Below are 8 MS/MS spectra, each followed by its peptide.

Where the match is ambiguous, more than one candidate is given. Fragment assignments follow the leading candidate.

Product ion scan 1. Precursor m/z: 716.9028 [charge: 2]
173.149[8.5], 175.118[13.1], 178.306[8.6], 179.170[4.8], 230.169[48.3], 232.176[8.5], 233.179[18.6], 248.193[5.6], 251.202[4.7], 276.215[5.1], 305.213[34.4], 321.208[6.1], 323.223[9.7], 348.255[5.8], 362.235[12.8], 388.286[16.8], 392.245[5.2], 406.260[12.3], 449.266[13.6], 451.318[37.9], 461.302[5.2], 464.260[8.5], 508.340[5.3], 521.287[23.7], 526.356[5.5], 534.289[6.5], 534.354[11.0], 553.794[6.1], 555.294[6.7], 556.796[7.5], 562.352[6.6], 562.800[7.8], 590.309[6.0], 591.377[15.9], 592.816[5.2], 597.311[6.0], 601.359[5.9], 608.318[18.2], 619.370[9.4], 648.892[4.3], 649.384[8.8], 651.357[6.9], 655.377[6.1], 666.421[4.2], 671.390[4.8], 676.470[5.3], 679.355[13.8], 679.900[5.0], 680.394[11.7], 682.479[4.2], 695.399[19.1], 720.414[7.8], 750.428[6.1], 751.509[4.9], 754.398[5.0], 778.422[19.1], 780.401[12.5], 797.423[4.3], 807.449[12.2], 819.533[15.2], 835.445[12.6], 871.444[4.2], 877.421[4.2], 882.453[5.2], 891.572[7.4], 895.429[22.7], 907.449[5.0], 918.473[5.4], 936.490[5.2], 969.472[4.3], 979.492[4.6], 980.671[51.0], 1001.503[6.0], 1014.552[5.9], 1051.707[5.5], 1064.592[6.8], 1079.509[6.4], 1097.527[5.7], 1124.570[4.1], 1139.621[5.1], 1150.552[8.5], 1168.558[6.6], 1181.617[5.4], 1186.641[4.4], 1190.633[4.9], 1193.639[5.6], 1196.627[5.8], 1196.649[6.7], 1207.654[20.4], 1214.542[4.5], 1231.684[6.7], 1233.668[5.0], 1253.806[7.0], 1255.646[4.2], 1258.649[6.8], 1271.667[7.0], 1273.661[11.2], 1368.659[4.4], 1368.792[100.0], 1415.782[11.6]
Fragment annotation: 451.318 y1 +K[TMTpro], 655.377 y3 +GM[Oxidation], 871.444 y5 +SE, 362.235 b1 +[TMTpro]-G, 449.266 b2 +S, 562.352 b3 +L, 649.384 b4 +S, 778.422 b5 +E, 835.445 b6 +G, 591.377 y3-64, 720.414 y4-64, 534.354 a3, 750.428 a5, 807.449 a6, 305.213 whole tag
Peptide candidates:
1. [TMTpro]-GSLSEGM[Oxidation]K[TMTpro] (probable)

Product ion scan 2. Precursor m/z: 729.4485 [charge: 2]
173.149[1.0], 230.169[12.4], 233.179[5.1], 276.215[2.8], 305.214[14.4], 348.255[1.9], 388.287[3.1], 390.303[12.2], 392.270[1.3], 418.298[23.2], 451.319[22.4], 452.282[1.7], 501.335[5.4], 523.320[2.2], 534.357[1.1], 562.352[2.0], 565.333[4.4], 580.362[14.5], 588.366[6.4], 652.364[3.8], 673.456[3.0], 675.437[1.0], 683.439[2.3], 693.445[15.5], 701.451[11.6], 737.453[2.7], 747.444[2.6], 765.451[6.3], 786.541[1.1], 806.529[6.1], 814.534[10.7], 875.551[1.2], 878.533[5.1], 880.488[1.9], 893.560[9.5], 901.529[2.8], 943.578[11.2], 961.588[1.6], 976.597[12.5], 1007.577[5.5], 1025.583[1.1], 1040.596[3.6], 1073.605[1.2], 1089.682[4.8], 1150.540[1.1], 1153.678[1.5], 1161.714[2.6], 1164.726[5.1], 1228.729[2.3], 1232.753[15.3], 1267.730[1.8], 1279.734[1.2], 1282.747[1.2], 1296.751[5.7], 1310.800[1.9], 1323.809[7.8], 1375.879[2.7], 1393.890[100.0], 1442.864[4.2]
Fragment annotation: 451.319 y1 +K[TMTpro], 580.362 y2 +E, 693.445 y3 +L, 806.529 y4 +L, 893.560 y5 +S, 1040.596 y6 +M[Oxidation], 418.298 b1 +[TMTpro]-L, 565.333 b2 +M[Oxidation], 652.364 b3 +S, 765.451 b4 +L, 878.533 b5 +L, 1007.577 b6 +E, 562.352 y2-18, 675.437 y3-18, 875.551 y5-18, 976.597 y6-64, 501.335 b2-64, 588.366 b3-64, 701.451 b4-64, 747.444 b4-18, 814.534 b5-64, 943.578 b6-64, 390.303 a1, 737.453 a4, 305.214 whole tag
Peptide candidates:
1. [TMTpro]-LM[Oxidation]SLLEK[TMTpro] (confident)

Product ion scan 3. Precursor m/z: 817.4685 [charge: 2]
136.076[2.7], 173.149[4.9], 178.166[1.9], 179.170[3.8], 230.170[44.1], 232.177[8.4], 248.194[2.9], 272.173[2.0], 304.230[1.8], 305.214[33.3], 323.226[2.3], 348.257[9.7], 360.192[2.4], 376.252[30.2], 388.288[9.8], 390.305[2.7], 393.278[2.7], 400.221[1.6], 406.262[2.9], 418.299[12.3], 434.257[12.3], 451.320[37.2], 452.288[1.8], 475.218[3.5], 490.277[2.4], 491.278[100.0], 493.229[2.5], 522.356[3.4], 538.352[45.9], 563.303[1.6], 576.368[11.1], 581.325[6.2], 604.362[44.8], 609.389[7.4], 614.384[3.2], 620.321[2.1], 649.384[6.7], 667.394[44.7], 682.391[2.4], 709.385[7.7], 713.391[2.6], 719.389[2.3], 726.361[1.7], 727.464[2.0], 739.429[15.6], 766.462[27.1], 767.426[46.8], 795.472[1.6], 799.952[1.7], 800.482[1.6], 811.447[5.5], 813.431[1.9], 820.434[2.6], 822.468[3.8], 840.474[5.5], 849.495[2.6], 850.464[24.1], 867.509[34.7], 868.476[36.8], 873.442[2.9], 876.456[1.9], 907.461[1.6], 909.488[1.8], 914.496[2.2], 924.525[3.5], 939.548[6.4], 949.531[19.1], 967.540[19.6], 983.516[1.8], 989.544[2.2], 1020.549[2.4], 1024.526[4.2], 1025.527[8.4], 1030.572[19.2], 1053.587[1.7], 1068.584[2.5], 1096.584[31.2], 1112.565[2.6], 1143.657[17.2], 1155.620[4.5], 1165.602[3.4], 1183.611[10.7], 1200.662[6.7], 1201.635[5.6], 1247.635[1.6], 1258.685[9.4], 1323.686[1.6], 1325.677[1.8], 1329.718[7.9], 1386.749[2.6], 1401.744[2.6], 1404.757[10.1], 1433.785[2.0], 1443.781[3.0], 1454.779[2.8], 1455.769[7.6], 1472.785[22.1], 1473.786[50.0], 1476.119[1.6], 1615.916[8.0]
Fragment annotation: 451.320 y1 +K[TMTpro], 538.352 y2 +S, 667.394 y3 +E, 766.462 y4 +V, 867.509 y5 +T, 434.257 y5^2+, 1030.572 y6 +Y, 1143.657 y7 +L, 1258.685 y8 +D, 376.252 b1 +[TMTpro]-A, 491.278 b2 +D, 604.362 b3 +L, 767.426 b4 +Y, 868.476 b5 +T, 967.540 b6 +V, 1096.584 b7 +E, 1183.611 b8 +S, 649.384 y3-18, 849.495 y5-18, 850.464 b5-18, 949.531 b6-18, 1165.602 b8-18, 348.257 a1, 576.368 a3, 739.429 a4, 840.474 a5, 939.548 a6, 1068.584 a7, 1155.620 a8, 493.229 int. DLYT, 136.076 immonium Y, 305.214 whole tag
Peptide candidates:
1. [TMTpro]-ADLYTVESK[TMTpro] (confident)

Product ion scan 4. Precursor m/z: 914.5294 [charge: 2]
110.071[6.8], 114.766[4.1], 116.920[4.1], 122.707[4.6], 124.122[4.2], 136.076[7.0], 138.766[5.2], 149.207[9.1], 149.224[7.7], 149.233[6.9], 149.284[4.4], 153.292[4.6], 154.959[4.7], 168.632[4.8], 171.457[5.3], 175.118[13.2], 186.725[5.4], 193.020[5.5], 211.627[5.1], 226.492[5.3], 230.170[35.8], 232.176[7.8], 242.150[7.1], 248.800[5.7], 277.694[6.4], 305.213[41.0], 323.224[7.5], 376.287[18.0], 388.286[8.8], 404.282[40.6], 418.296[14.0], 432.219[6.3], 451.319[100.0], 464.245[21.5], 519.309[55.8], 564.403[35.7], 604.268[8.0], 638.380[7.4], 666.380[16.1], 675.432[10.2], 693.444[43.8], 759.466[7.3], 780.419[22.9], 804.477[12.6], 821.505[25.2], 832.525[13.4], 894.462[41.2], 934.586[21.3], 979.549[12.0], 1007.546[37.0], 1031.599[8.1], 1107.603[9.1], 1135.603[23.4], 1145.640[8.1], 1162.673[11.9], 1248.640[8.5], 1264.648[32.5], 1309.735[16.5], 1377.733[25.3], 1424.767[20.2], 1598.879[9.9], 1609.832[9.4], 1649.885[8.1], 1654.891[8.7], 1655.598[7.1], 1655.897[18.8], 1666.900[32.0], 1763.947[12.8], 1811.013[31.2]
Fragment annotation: 451.319 y1 +K[TMTpro], 564.403 y2 +L, 693.444 y3 +E, 821.505 y4 +Q, 934.586 y5 +L, 1162.673 y7 +NN, 1309.735 y8 +F, 1424.767 y9 +D, 404.282 b1 +[TMTpro]-V, 519.309 b2 +D, 666.380 b3 +F, 780.419 b4 +N, 894.462 b5 +N, 1007.546 b6 +L, 1135.603 b7 +Q, 1264.648 b8 +E, 1377.733 b9 +L, 675.432 y3-18, 804.477 y4-17, 1031.599 y6-17, 1145.640 y7-17, 376.287 a1, 638.380 a3, 979.549 a6, 1107.603 a7, 242.150 int. LQ, 305.213 whole tag
Peptide candidates:
1. [TMTpro]-VDFNNLQELK[TMTpro] (confident)

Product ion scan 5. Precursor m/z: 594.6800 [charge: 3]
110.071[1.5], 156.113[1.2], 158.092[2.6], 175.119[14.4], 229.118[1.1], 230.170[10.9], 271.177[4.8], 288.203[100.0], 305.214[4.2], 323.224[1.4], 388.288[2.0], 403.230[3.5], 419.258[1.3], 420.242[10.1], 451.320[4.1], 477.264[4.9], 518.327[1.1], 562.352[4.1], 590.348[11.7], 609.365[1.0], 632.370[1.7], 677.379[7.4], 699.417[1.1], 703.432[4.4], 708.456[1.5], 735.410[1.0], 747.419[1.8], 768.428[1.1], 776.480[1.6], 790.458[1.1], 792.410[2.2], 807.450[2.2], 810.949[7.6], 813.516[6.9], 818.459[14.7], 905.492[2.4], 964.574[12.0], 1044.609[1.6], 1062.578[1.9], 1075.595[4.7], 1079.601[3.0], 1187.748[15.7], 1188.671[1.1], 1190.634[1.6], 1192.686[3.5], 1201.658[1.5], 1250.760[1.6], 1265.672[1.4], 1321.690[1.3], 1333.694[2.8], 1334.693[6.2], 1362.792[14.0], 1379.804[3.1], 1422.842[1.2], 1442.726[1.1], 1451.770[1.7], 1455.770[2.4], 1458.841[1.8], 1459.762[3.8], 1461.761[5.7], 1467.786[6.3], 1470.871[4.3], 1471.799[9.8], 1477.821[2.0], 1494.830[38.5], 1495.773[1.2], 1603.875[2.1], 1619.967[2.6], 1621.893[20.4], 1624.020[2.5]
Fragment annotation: 175.119 y1 +R, 288.203 y2 +L, 403.230 y3 +D, 964.574 y5 +K[TMTpro]E, 1079.601 y6 +D, 1192.686 y7 +I, 1362.792 y9 +GI, 420.242 b1 +[TMTpro]-D, 477.264 b2 +G, 590.348 b3 +I, 703.432 b4 +I, 818.459 b5 +D, 1250.760 b6 +K[TMTpro], 1379.804 b7 +E, 1494.830 b8 +D, 158.092 y1-17, 271.177 y2-17, 1062.578 y6-17, 562.352 a3, 229.118 int. ID, 677.379 int. DK[TMTpro]E, 792.410 int. DK[TMTpro]ED, 305.214 whole tag
Peptide candidates:
1. [TMTpro]-DGIIDK[TMTpro]EDLR (confident)

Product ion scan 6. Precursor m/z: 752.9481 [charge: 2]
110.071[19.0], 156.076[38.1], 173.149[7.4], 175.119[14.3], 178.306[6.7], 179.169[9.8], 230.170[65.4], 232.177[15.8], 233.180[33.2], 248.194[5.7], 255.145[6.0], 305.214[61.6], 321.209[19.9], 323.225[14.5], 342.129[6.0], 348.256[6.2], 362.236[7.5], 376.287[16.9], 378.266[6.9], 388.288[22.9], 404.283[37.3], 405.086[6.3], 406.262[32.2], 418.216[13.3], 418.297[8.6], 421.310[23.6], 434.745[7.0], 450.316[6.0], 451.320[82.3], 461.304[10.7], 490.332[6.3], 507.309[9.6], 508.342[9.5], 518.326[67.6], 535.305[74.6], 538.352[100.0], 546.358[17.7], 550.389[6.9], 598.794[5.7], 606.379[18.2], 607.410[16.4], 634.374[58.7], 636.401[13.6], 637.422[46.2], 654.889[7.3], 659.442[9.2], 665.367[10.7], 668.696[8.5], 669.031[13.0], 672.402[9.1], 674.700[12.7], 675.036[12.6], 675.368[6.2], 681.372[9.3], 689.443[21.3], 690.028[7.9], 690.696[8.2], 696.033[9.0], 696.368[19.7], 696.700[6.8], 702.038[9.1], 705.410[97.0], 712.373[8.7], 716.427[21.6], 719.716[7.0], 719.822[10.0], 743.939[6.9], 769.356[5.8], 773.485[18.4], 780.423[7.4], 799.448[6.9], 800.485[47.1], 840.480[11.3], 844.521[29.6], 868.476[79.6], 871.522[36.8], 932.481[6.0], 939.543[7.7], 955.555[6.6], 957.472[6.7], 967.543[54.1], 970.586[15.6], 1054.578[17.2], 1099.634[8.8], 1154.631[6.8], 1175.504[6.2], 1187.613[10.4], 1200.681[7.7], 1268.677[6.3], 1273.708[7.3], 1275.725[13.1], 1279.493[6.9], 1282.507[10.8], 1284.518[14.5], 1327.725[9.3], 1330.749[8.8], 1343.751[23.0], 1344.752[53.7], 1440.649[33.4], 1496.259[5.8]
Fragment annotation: 451.320 y1 +K[TMTpro], 538.352 y2 +S, 637.422 y3 +V, 800.485 y4 +Y, 871.522 y5 +A, 970.586 y6 +V, 1099.634 y7 +E, 406.262 b1 +[TMTpro]-T, 535.305 b2 +E, 634.374 b3 +V, 705.410 b4 +A, 868.476 b5 +Y, 967.543 b6 +V, 1054.578 b7 +S, 378.266 a1, 507.309 a2, 606.379 a3, 840.480 a5, 939.543 a6, 743.939 precursor-18^2+, 305.214 whole tag
Peptide candidates:
1. [TMTpro]-TEVAYVSK[TMTpro] (confident)

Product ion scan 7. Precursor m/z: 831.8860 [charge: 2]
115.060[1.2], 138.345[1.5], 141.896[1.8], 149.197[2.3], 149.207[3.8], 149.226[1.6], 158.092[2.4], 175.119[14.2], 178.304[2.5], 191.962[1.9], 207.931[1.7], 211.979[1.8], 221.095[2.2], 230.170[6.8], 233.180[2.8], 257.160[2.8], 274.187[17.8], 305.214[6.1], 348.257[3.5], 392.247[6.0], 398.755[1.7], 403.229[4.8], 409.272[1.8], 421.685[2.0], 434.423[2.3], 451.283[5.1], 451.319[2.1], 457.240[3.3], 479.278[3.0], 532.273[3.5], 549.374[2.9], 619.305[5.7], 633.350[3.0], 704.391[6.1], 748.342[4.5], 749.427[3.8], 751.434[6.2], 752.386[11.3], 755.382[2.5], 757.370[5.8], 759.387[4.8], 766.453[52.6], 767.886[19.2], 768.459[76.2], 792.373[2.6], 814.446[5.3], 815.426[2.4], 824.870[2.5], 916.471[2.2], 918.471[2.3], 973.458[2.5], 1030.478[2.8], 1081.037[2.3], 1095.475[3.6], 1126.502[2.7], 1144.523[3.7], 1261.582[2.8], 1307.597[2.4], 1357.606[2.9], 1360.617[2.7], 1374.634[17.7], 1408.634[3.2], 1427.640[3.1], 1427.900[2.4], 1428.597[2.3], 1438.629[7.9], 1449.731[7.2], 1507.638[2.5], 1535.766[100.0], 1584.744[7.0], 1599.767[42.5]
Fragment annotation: 175.119 y1 +R, 274.187 y2 +V, 403.229 y3 +E, 532.273 y4 +E, 619.305 y5 +S, 748.342 y6 +E, 392.247 b1 +[TMTpro]-S, 479.278 b2 +S, 158.092 y1-17, 257.160 y2-17, 973.458 y9-64, 633.350 b4-64, 704.391 b5-64, 451.283 a2, 305.214 whole tag
Peptide candidates:
1. [TMTpro]-SSM[Oxidation]AAM[Oxidation]ESEEVR (probable)

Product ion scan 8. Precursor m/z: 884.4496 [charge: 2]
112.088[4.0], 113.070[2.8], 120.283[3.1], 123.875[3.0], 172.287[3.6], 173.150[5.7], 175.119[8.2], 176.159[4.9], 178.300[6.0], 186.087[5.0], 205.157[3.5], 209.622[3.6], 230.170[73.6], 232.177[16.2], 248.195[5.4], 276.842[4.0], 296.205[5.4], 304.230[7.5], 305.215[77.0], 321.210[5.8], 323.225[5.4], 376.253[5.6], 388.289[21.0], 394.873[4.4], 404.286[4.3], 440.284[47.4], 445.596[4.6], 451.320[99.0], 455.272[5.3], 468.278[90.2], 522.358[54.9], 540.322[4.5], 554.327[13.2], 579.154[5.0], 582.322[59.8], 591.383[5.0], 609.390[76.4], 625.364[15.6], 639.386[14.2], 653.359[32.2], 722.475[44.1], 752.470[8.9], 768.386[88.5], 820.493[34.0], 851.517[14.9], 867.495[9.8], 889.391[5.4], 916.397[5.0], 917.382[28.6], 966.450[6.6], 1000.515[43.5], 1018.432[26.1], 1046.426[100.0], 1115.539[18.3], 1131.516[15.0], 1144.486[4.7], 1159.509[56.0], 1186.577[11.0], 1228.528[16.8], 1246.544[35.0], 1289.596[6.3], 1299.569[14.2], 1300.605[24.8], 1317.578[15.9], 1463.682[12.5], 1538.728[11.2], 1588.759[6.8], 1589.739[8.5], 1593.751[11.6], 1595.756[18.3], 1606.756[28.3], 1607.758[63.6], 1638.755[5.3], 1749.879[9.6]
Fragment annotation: 451.320 y1 +K[+304.2071], 522.358 y2 +A, 609.390 y3 +S, 722.475 y4 +L, 851.517 y5 +E, 1000.515 y6 +C[+45.9877], 1115.539 y7 +D, 1186.577 y8 +A, 468.278 b1 +[+304.2071]-Y, 582.322 b2 +N, 653.359 b3 +A, 768.386 b4 +D, 917.382 b5 +C[+45.9877], 1046.426 b6 +E, 1159.509 b7 +L, 1246.544 b8 +S, 1317.578 b9 +A, 591.383 y3-18, 1228.528 b8-18, 1299.569 b9-18, 440.284 a1, 554.327 a2, 625.364 a3, 889.391 a5, 1018.432 a6, 1131.516 a7, 186.087 int. NA, 305.215 whole tag
Peptide candidates:
1. [+304.2071]-YNADC[+45.9877]ELSAK[+304.2071] (probable)

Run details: Sample origin: Mus musculus. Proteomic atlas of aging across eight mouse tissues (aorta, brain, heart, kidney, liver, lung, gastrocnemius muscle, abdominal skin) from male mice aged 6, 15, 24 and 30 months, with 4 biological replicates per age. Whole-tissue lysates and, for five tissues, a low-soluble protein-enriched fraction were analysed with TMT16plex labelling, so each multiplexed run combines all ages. Cleaved with trypsin. Tandem mass spectra were obtained on Orbitrap Fusion Lumos.